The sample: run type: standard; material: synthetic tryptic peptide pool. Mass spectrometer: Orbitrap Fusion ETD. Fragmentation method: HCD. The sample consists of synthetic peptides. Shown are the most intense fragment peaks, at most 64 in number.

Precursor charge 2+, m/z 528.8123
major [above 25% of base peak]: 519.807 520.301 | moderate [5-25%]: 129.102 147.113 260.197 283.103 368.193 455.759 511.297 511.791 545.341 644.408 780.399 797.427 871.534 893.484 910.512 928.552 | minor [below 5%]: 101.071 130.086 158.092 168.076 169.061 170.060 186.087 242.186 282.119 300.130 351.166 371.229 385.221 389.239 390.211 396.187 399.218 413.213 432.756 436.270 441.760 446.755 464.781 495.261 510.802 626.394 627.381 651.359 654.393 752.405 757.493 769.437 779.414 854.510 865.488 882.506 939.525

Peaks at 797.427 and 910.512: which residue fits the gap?
Between the peaks lies a gap of 113.085, matching leucine or isoleucine (L/I), for which the residue mass is 113.084.

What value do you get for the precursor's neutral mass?
With 1.00728 as the proton mass, (m/z − 1.00728) × 2 = 1055.610 Da.

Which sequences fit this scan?
QGNIVRELK
Confidence in the match: 0.99

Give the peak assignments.
520.301	precursor-NH3^2
519.807	precursor-H2O^2
644.408	y_5
260.197	y_2
147.113	y_1
780.399	b_7-NH3
797.427	b_7
129.102	y_1-H2O
455.759	b_8^2
545.341	y_4
928.552	y_8
893.484	b_8-NH3
871.534	y_7
910.512	b_8
283.103	b_3-NH3
757.493	y_6
130.086	y_1-NH3
300.130	b_3
101.071	a_1
186.087	b_2
396.187	b_4-NH3
446.755	b_8-H2O^2
464.781	y_8^2
651.359	b_6-NH3
390.211	b_7-H2O^2
168.076	b_2-H2O
385.221	a_4
627.381	y_5-NH3
436.270	y_7^2
626.394	y_5-H2O
769.437	a_7
882.506	a_8
169.061	b_2-NH3
399.218	b_7^2
413.213	b_4
282.119	b_3-H2O
371.229	y_3-H2O
158.092	a_2
779.414	b_7-H2O
495.261	b_5-NH3
389.239	y_3
242.186	y_2-H2O
854.510	y_7-NH3

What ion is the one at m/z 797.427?
m/z 797.427 corresponds to b_7, i.e. the first 7 residues (QGNIVRE), charge 1+.